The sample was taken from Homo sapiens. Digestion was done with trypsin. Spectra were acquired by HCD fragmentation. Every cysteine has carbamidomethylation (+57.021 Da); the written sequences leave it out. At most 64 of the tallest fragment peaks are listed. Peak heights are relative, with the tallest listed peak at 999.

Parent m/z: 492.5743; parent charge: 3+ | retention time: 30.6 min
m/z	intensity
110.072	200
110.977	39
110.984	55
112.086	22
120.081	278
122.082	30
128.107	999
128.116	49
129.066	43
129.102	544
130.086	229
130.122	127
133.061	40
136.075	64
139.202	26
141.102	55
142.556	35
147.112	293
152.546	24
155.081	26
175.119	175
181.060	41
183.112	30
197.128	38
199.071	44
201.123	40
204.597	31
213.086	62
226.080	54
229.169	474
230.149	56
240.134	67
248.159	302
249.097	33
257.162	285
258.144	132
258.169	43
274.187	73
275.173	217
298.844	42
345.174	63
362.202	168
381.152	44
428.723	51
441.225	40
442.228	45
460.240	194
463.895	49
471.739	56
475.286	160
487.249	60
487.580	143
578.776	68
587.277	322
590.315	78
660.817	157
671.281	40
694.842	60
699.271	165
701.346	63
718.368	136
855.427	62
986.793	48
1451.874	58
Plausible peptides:
1. [Acetyl]-IFSGSSHQDLSQK (very high)
Modified residues: acetylation on the N-terminus; Formula: C63H98N18O23; Precursor error: -2.8 ppm; Matched intensity: 60%; Neutral mass: 1474.701 Da
Ions assigned:
ion	m/z
y1	147.112
y2	275.173
y3	362.202
y4	475.286
y5	590.315
y6	718.368
y7	855.427
y8 2+	471.739
y11 2+	587.277
y12 2+	660.817
y1-H2O	129.102
y1-NH3	130.086
y2-H2O	257.162
y2-NH3	258.144
y3-NH3	345.174
y6-NH3	701.346
y11-NH3 2+	578.776
a1	128.107
LS-H2O internal	183.112
LS internal	201.123
HQD internal	381.152
imm H	110.072
imm F	120.081